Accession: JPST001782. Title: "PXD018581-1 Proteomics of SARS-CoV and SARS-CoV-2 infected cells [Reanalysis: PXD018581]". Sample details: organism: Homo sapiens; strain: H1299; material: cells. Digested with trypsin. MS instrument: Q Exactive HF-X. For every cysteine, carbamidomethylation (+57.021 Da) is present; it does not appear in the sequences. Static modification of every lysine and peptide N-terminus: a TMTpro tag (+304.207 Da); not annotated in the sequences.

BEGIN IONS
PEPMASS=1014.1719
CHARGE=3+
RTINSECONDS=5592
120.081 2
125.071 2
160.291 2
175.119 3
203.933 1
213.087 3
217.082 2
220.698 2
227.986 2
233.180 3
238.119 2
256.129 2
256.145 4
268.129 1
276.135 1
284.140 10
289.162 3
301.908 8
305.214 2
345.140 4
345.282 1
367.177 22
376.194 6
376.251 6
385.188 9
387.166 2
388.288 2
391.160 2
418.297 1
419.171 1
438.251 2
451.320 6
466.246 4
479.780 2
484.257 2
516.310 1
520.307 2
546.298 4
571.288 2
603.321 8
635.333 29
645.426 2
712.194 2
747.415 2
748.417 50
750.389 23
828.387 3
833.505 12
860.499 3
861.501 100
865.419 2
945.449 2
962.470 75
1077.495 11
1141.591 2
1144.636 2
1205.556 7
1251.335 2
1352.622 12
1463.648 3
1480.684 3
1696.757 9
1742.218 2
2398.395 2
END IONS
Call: ASGDLIPWTVSEQFQDPDFGGLSGGR
Match probability: 0.99
Could also be: none
PTMs: only the fixed ones
Formula: C129[13C]7H203N33[15N]2O44
Error: +1.3 ppm
Intensity explained: 87%
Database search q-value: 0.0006
Neutral mass: 3039.494 Da
Residues the ladder does not order: S2-G3, P7-W8, T9-V10, S11-E12, G21-L22
Peak labels:
  175.12 y1
  289.16 y3
  376.19 y4
  546.30 y6
  603.32 y7
  750.39 y8
  865.42 y9
  962.47 y10
  1077.50 y11
  1205.56 y12
  1352.62 y13
  1480.68 y14
  1696.76 y16
  376.25 b1
  520.31 b3
  635.33 b4
  748.42 b5
  861.50 b6
  1144.64 b8
  945.45 y10-NH3
  1463.65 y14-NH3
  833.51 a6
  213.09 int(DP)
  217.08 int(SE)
  256.15 int(PW-CO)
  276.14 int(QF)
  284.14 int(PW)
  345.14 int(SEQ)
  367.18 int(PWT-H2O)
  385.19 int(PWT)
  391.16 int(FQD)
  484.26 int(PWTV)
  571.29 int(PWTVS)
  120.08 imm. F
  305.21 intact tag